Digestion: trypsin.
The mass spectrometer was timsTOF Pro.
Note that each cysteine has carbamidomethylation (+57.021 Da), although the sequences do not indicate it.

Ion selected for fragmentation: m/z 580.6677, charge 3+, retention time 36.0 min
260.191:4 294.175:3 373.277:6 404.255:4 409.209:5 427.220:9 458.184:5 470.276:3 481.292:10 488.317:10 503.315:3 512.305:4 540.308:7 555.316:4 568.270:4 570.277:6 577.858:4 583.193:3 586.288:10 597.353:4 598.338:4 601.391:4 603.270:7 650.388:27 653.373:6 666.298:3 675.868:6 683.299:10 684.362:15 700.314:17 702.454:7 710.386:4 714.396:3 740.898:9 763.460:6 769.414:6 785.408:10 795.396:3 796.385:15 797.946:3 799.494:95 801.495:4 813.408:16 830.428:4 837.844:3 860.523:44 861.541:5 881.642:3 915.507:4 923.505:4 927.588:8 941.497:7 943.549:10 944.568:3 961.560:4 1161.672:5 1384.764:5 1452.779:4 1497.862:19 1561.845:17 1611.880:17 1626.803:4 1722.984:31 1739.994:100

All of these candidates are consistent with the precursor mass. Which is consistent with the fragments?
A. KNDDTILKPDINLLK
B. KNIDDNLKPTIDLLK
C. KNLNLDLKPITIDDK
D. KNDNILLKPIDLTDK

B; KNIDDNLKPTIDLLK. For the b and y ions, the match counts are 5 for A, 15 for B, 4 for C and 3 for D.

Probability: 99%
Ions assigned:
m/z 373.277: y3 +LLK
m/z 488.317: y4 +D
m/z 601.391: y5 +I
m/z 799.494: y7 +PT
m/z 927.588: y8 +K
m/z 577.858: y10++ +NL
m/z 1384.764: y12 +DD
m/z 1497.862: y13 +I
m/z 1611.880: y14 +N
m/z 586.288: b5
m/z 700.314: b6 +N
m/z 813.408: b7 +L
m/z 941.497: b8 +K
m/z 684.362: b12++
m/z 740.898: b13++ +L
m/z 797.946: y14-NH3++
m/z 568.270: b5-H2O
m/z 683.299: b6-NH3
m/z 795.396: b7-H2O
m/z 796.385: b7-NH3
m/z 923.505: b8-H2O
m/z 785.408: a7
m/z 1739.994: precursor
m/z 427.220: int. PTID
m/z 458.184: int. NIDD